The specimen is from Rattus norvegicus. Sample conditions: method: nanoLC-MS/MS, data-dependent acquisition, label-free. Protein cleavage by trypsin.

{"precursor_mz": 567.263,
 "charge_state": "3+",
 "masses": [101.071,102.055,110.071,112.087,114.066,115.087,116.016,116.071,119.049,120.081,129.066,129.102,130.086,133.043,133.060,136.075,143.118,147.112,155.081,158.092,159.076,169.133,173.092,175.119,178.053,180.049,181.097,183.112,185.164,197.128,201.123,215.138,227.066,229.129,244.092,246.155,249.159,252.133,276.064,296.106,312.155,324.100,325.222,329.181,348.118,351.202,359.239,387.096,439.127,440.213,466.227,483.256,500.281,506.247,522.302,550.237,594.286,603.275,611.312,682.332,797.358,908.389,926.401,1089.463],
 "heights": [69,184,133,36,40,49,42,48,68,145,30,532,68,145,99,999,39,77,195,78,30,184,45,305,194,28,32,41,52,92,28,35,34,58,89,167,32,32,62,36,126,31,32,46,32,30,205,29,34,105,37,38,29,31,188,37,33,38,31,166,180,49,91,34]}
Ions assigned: immonium Q = 101.071, immonium E = 102.055, immonium R-NH3 = 112.087, immonium C(cam) = 133.043, immonium Y = 136.075, y1-NH3 = 158.092, internal PV-CO = 169.133, y1 = 175.119, internal PV = 197.128, y2-NH3 = 229.129, internal DQ = 244.092, y2 = 246.155, b2-NH3 = 252.133, internal DC[Carbamidomethyl] = 276.064, internal C[Carbamidomethyl]Y-CO = 296.106, internal PVD = 312.155, internal C[Carbamidomethyl]Y = 324.100, b3-NH3 = 351.202, y3 = 359.239, internal DC[Carbamidomethyl]Y = 439.127, internal PVDQ = 440.213, b4-NH3 = 466.227, b4 = 483.256, y4 = 522.302, b5-NH3 = 594.286, internal PVDQY = 603.275, b5 = 611.312, y5 = 682.332, y6 = 797.358, y7-H2O = 908.389, y7 = 926.401, y8 = 1089.463
Proposed peptides:
#1 [Carbamyl]-KPVDQYEDC[Carbamidomethyl]YLAR: favoured, 80%
Measured neutral mass: 1698.767 Da